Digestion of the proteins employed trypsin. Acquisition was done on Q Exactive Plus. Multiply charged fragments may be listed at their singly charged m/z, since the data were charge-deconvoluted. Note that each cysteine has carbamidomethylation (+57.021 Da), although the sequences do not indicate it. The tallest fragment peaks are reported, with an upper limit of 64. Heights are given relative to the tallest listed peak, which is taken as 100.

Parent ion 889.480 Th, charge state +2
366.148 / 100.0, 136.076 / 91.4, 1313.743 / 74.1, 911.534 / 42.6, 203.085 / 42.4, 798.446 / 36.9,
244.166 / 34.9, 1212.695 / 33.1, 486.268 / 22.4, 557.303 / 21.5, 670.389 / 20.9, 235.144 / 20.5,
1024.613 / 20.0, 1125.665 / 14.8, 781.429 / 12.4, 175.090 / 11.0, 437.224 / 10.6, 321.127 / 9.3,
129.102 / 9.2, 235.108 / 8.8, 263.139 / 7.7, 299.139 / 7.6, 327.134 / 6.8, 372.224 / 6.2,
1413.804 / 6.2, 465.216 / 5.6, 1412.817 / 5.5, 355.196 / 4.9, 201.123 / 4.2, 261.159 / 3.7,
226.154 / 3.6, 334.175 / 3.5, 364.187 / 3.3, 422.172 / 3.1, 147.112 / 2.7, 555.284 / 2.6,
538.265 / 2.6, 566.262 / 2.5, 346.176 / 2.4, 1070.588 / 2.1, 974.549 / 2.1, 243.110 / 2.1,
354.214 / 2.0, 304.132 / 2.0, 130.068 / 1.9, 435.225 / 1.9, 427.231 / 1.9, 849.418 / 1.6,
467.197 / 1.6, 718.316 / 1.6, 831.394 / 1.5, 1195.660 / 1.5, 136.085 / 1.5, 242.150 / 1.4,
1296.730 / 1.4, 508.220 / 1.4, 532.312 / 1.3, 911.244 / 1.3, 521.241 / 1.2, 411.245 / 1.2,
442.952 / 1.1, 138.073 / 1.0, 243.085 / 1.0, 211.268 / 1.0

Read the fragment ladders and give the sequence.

Given a precursor m/z of 889.480 and a charge of 2+, the neutral mass equals 1776.945 Da.

Beginning at water plus a proton (19.018), read the y ions from the C-terminus:
y1 147.112: +128.094 = K
y2 244.166: +97.054 = P
y3 372.224: +128.058 = Q
y4 486.268: +114.044 = N
y5 557.303: +71.035 = A
y6 670.389: +113.086 = L/I
y7 798.446: +128.057 = Q
y8 911.534: +113.088 = L/I
y9 1024.613: +113.079 = L/I
y10 1125.665: +101.052 = T
y11 1212.695: +87.030 = S
y12 1313.743: +101.048 = T
y13 1412.817: +99.074 = V
From: last y ion; to: whole peptide (MH+); difference: 365.14 = an open gap

Take a proton (1.007) as the start and read the b series from the N-terminus:
b2 203.085: +202.078 = tentatively A + M, or D + S, or T + T, order unknown
b3 366.148: +163.063 = Y
b4 465.216: +99.068 = V
b5 566.262: +101.046 = T

These steps get as far as [202.078 Da]YVTSTLLQLANQPK, leaving the gaps open. L stands for leucine or isoleucine, which have the same mass.

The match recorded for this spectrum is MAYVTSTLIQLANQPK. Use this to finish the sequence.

MA accounts for the 202.078 gap (calc. 202.078).
Whole peptide: calculated 1776.944 Da, measured 1776.945.

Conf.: 0.99
What each peak is: y1-18 = 129.10 | immonium Y = 136.08 | y1 = 147.11 | a2 = 175.09 | internal VT = 201.12 | b2 = 203.09 | y2-18 = 226.15 | internal AY = 235.11 | internal YV-28 = 235.14 | internal IQ = 242.15 | internal NQ = 243.11 | y2 = 244.17 | internal YV = 263.14 | internal AYV = 334.18 | internal YVT-18 = 346.18 | y3-18 = 354.21 | y3-17 = 355.20 | internal YVT = 364.19 | b3 = 366.15 | y3 = 372.22 | internal QLAN = 427.23 | internal AYVT = 435.23 | a4 = 437.22 | b4 = 465.22 | y4 = 486.27 | a5 = 538.27 | y5 = 557.30 | b5 = 566.26 | y6 = 670.39 | y7 = 798.45 | b8-18 = 849.42 | y8 = 911.53 | y9 = 1024.61 | y10 = 1125.67 | y11-17 = 1195.66 | y11 = 1212.70 | y12 = 1313.74 | y13 = 1412.82